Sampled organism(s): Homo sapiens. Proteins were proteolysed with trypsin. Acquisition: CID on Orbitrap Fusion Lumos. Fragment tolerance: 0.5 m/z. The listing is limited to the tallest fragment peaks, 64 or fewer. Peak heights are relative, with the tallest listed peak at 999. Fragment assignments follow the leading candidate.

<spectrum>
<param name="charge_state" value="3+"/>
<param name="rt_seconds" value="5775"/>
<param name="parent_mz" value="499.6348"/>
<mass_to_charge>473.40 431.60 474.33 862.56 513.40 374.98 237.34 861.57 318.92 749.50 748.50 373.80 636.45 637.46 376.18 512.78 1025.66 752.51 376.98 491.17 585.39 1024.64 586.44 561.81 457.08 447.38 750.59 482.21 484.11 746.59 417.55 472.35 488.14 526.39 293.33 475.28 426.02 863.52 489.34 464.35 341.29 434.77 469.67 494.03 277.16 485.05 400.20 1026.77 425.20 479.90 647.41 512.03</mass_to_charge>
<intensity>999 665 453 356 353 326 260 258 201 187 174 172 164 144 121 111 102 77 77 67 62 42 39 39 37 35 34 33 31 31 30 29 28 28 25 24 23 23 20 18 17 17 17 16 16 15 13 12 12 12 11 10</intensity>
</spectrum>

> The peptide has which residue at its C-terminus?
K, lysine.

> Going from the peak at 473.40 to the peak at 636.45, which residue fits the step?
The spacing of 163.05 matches tyrosine (Y), whose residue mass is 163.06.

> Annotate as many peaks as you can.
473.40 y2 +PK(tmt) | 237.34 y2²⁺ | 636.45 y3 +Y | 318.92 y3²⁺ | 749.50 y4 +I | 457.08 y5²⁺ +Y | 1025.66 y6 +I | 513.40 y6²⁺ | 472.35 b2 +(tmt)-NQ | 585.39 b3 +I | 748.50 b4 +Y | 374.98 b4²⁺ | 861.57 b5 +I | 431.60 b5²⁺ | 1024.64 b6 +Y | 512.78 b6²⁺ | 750.59 y4 M+1 | 1026.77 y6 M+1

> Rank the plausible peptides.
(tmt)-NQIYIYPK(tmt) (confidence 99%)

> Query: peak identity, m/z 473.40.
m/z 473.40 is labelled y2, which refers to the last 2 residues (PK), charge 1+.

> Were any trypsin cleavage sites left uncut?
It has none.

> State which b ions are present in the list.
b2, b3, b4, b5 and b6.